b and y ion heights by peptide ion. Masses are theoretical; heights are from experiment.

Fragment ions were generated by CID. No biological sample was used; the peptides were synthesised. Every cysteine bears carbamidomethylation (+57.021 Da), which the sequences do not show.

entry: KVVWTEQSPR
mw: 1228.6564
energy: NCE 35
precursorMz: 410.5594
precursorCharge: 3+
m/e	relative abundance	Annotation
136.589	1	y2++
175.119	2	y1
180.106	1	y3++
228.171	5	b2
244.135	20	y4++
257.163	1	b4++
272.172	9	y2
307.687	7	b5++
308.656	10	y5++
327.239	23	b3
359.180	53	y6++
359.204	53	y3
372.208	57	b6++
436.237	30	b7++
452.220	17	y7++
479.753	7	b8++
487.262	100	y4
501.754	9	y8++
513.318	16	b4
528.280	1	b9++
551.288	2	y9++
614.366	16	b5
616.305	8	y5
717.353	1	y6
743.409	17	b6
871.467	1	b7
958.499	1	b8

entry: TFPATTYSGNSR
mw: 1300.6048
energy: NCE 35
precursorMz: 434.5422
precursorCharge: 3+
m/e	relative abundance	Annotation
175.119	3	y1
217.111	1	y4++
249.123	29	b2
260.627	14	y5++
262.151	15	y2
342.159	9	y6++
346.176	6	b3
376.194	4	y3
392.683	1	y7++
417.213	21	b4
433.215	1	y4
478.725	1	y9++
518.261	100	b5
520.247	8	y5
527.252	29	y10++
619.309	1	b6
683.311	2	y6
782.372	1	b7

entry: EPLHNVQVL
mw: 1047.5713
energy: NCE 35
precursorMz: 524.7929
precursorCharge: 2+
m/e	relative abundance	Annotation
227.103	1	b2
231.170	28	y2
239.126	1	b4++
296.148	1	b5++
340.187	1	b3
345.682	4	b6++
355.203	1	y6++
359.229	8	y3
409.711	9	b7++
411.745	1	y7++
458.297	1	y4
459.246	100	b8++
460.272	10	y8++
477.246	1	b4
572.340	1	y5
591.289	1	b5
690.357	6	b6
709.399	1	y6
818.416	19	b7
822.483	1	y7
917.484	5	b8
919.536	1	y8

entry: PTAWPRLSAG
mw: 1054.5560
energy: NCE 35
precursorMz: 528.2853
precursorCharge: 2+
m/e	relative abundance	Annotation
199.108	8	b2
234.108	1	y3
252.150	13	y5++
270.145	11	b3
347.193	1	y4
355.193	3	b6++
393.716	2	y7++
411.735	3	b7++
429.235	8	y8++
455.251	7	b8++
456.224	28	b4
490.769	15	b9++
503.294	4	y5
553.277	2	b5
600.346	100	y6
709.378	3	b6
786.426	34	y7
822.462	3	b7
857.463	50	y8
909.494	3	b8
958.510	14	y9
980.531	1	b9

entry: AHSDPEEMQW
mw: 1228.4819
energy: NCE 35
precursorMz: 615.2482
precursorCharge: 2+
m/e	relative abundance	Annotation
205.097	24	y1
209.103	2	b2
296.135	1	b3
319.132	1	b6++
333.156	16	y2
383.654	2	b7++
411.162	12	b4
449.174	18	b8++
464.196	19	y3
508.215	1	b5
513.203	30	b9++
579.730	1	y9++
593.239	13	y4
637.258	13	b6
722.281	1	y5
766.300	54	b7
819.334	9	y6
897.341	45	b8
934.361	1	y7
1021.393	1	y8
1025.399	100	b9
1158.452	1	y9